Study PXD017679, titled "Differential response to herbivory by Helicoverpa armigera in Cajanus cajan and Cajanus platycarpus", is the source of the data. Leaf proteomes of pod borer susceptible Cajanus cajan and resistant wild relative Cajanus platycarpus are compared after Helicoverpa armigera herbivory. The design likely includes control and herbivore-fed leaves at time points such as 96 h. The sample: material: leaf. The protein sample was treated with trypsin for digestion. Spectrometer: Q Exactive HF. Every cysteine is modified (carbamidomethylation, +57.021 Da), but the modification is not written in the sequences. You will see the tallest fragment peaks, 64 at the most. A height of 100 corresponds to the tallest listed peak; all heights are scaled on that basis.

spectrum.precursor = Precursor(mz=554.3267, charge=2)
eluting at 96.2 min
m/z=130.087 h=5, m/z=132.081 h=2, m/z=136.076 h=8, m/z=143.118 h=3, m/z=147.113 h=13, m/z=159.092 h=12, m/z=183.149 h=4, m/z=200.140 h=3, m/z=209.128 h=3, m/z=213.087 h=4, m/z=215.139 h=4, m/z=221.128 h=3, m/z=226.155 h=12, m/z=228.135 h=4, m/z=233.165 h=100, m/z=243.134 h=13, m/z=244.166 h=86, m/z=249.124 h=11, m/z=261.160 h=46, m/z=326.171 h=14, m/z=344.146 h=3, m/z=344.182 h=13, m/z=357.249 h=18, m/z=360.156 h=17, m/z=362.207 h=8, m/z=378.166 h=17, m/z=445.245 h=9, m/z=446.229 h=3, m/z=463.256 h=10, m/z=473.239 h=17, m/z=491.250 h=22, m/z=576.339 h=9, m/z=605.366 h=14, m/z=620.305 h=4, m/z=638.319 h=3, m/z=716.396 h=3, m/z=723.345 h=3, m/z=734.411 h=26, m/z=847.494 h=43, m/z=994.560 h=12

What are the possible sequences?
IFIETFLPK
Confidence: 0.99

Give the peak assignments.
ion	m/z
y1	147.113
y2	244.166
y3	357.249
y5	605.366
y6	734.411
y7	847.494
y8	994.560
b2	261.160
y1-NH3	130.087
y2-H2O	226.155
y6-H2O	716.396
a2	233.165
int(IE-CO)	215.139
int(TF-CO)	221.128
int(IE)	243.134
int(TF)	249.124
int(IET-H2O)	326.171
int(IET)	344.182
int(ETF-H2O)	360.156
int(TFL)	362.207
int(ETF)	378.166
int(FIET)	491.250